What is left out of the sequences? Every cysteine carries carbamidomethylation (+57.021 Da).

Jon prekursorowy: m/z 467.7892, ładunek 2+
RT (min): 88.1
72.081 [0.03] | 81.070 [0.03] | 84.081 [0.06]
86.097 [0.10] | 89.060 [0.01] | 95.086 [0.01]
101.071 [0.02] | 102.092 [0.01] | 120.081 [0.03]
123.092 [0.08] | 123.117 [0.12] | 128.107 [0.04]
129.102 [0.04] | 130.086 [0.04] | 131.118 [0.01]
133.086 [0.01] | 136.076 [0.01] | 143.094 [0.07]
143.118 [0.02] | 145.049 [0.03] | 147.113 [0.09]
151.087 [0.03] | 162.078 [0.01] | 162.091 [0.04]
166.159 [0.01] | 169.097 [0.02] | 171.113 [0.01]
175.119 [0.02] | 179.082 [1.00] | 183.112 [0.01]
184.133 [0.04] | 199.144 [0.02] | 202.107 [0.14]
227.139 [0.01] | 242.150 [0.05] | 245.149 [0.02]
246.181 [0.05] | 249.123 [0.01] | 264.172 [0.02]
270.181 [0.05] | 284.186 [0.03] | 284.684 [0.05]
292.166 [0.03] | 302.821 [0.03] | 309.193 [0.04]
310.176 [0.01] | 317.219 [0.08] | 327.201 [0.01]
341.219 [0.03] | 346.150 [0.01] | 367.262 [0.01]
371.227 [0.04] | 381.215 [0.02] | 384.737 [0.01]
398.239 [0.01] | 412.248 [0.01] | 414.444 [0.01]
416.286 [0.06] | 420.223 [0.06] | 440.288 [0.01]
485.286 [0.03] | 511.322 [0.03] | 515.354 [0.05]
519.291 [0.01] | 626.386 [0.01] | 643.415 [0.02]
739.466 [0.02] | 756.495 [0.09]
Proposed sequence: KYQGLVVK
Probability correct: 95%
PTMs: none; Elemental formula: C44H75N11O11; Calculated monoisotopic mass: 933.5648 Da; Bond coverage: 4 of 7; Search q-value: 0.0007; Neutral mass: 933.564 Da
Peak annotations: Imm-V = 72.08, Imm-K-NH3 = 84.08, Imm-L/I = 86.10, Imm-Q = 101.07, y1-H2O+ = 129.10, y1-NH3+ = 130.09, Imm-Y = 136.08, y1+ = 147.11, y2+ = 246.18, a2+ = 264.17, b2+ = 292.17, b3+ = 420.22, y5+ = 515.35, y6-NH3+ = 626.39, y6+ = 643.42

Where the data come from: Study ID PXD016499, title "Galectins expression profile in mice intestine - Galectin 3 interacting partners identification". Sample organism: Mus musculus. Sample details: strain: C57BL/6; material: jejunum enterocytes. The digestion used trypsin. Fragmentation was carried out by HCD.